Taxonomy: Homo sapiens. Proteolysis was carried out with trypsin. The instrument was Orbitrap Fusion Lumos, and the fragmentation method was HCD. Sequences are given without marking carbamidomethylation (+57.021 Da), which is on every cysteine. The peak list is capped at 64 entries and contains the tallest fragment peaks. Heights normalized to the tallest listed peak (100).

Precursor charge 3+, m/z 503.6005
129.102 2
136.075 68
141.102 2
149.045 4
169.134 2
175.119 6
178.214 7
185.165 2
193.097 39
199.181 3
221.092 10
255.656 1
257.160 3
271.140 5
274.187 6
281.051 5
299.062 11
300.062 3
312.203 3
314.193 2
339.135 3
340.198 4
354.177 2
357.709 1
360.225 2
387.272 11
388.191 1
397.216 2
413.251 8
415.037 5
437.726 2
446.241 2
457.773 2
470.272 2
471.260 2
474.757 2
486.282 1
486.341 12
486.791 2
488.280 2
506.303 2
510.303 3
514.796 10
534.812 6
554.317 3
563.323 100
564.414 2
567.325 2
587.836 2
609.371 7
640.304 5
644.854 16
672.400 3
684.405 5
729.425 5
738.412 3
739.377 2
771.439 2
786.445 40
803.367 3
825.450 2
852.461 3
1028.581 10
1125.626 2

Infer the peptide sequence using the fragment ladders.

The neutral mass calculated from the precursor m/z 503.6005 and charge 3+ is 1507.780 Da.

y series, read from the C-terminus, beginning at water plus a proton (19.018):
y1 175.119: +156.101 = R
y2 274.187: +99.068 = V
y3 387.272: +113.085 = L/I
y4 486.341: +99.069 = V
y6 672.400: +186.059 = perhaps A + D, or E + G (order unknown)
y7 729.425: +57.025 = G
y8 786.445: +57.020 = G
y? 1028.581: +242.136 = perhaps E + L/I, or K + N (order unknown)
y? 1125.626: +97.045 = P
Last y ion to whole peptide (MH+): 383.16 = an open gap

Together the steps give <gap 383.16>P<gap 242.136>GG<gap 186.059>VLVR, with each open stretch written as its mass. Each L may be isoleucine.

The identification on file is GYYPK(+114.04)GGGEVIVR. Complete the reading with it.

GYY accounts for the 383.16 gap (calc. 383.148).
K(+114.04) accounts for the 242.136 gap (calc. 242.138).
GE accounts for the 186.059 gap (calc. 186.064).
Total: 1507.778 Da calculated, 1507.780 Da from the precursor.

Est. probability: 0.99
Matched peaks: Imm-Y 136.08 | y1 175.12 | a2 193.10 | b2 221.09 | y2-NH3 257.16 | y2 274.19 | internal PK(+114.04)-CO 312.20 | internal PK(+114.04) 340.20 | y3 387.27 | internal PK(+114.04)G 397.22 | y4 486.34 | y9^2 514.80 | y10-H2O^2 554.32 | y10^2 563.32 | internal PK(+114.04)GGGE 640.30 | y11^2 644.85 | y6 672.40 | y7 729.43 | y8 786.45 | y9 1028.58 | y10 1125.63